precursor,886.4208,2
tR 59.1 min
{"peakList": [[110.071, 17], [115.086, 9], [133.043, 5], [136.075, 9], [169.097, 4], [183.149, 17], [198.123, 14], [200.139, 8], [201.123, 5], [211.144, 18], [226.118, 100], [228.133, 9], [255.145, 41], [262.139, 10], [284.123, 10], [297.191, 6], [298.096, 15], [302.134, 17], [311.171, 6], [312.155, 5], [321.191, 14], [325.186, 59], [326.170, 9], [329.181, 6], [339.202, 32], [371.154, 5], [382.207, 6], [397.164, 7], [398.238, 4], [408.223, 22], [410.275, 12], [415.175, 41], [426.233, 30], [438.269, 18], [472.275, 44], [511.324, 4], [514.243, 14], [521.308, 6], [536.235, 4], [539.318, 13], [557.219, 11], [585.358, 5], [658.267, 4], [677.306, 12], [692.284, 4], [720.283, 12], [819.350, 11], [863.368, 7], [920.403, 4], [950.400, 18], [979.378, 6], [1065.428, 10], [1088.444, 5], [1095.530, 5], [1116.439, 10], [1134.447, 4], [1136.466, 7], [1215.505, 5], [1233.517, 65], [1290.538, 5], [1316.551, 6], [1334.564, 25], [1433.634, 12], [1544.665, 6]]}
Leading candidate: IPQVTPADSGEYVC[Carbamidomethyl]HV (99%)
Elemental formula: C77H118N20O26S
Calculated monoisotopic mass: 1770.8247 Da
Explained intensity: 78%
Organism: Homo sapiens
Matched peaks: internal PQ (226.118), y11 (1233.517), internal PQV (325.186), y3 (415.175), y2 (255.145), b3 (339.202), internal PQVT (426.233), y12 (1334.564), y8 (950.400), b4 (438.269), b2 (211.144), a2 (183.149), immonium H (110.071), internal C[Carbamidomethyl]H (298.096), b3-H2O (321.191), y4 (514.243), internal PQ-CO (198.123), b5 (539.318), y13 (1433.634), a4 (410.275), y5 (677.306), internal PADSGE (557.219), internal PAD (284.123), y9 (1065.428), immonium Y (136.075), internal QV (228.133), internal QV-CO (200.139), y3-H2O (397.164), y7 (863.368), y10 (1136.466), b5-H2O (521.308), internal QVT (329.181), y12-H2O (1316.551), y14-NH3 (1544.665), internal QVT-H2O (311.171), y11-H2O (1215.505), internal VT (201.123), internal PADS (371.154), b11 (1095.530), immonium C(cam) (133.043), a5 (511.324), internal PA (169.097)

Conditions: The sample was taken from Homo sapiens. The sample: clinical group: histologically normal; time: adult; material: rectum; extract: basic reversed-phase peptide fractionation; method: basic reversed-phase fractionation, LTQ Orbitrap Elite; fraction: 03. Fragmentation used: HCD.